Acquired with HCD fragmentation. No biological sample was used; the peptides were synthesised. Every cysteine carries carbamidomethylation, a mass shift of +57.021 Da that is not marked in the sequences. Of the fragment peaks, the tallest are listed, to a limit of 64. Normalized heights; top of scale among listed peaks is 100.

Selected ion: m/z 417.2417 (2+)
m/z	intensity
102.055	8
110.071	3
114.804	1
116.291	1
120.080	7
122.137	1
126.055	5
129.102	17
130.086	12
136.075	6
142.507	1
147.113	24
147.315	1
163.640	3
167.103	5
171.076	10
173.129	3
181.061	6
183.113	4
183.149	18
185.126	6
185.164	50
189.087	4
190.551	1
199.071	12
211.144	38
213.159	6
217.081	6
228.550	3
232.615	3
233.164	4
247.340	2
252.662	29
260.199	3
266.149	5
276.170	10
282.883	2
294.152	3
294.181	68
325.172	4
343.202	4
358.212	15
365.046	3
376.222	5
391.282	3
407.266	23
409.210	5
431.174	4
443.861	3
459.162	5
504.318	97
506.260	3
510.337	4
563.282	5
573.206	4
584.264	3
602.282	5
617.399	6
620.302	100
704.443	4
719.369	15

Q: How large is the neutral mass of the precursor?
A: The value is 832.469 Da, the product of (m/z − 1.00728) and 2.

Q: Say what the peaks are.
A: 147.11 = y1 +K | 294.18 = y2 +F | 407.27 = y3 +L | 504.32 = y4 +P | 252.66 = y4^2 | 617.40 = y5 +L | 217.08 = b2 +ES | 129.10 = y1-18 | 130.09 = y1-17 | 276.17 = y2-18 | 199.07 = b2-18 | 409.21 = b4-18 | 102.06 = a1 | 189.09 = a2 | 183.15 = internal-LP-28 | 211.14 = internal-LP | 358.21 = internal-PLF | 120.08 = imm. F

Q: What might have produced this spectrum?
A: ESLPLFK (confidence 0.99)